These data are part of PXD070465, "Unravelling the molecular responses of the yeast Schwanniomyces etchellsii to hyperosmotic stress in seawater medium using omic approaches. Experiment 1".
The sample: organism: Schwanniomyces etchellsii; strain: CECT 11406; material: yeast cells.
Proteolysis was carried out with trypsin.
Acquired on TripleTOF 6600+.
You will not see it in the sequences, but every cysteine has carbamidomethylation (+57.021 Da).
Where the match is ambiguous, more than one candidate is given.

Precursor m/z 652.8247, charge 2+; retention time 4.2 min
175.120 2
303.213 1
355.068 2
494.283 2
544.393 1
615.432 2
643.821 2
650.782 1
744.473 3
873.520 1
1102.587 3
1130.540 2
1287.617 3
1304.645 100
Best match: SDDNEEALKKR [99%]
PTMs: none | Formula: C52H89N17O22 | Precursor mass error: -1.5 ppm | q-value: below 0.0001 | Precursor neutral mass: 1303.635 Da
Explained peaks: 175.120: y1 +R; 303.213: y2 +K; 544.393: y4 +LK; 615.432: y5 +A; 744.473: y6 +E; 873.520: y7 +E; 494.283: y8^2+ +N; 1102.587: y9 +D; 1130.540: b10; 643.821: parent-H2O^2+; 1304.645: parent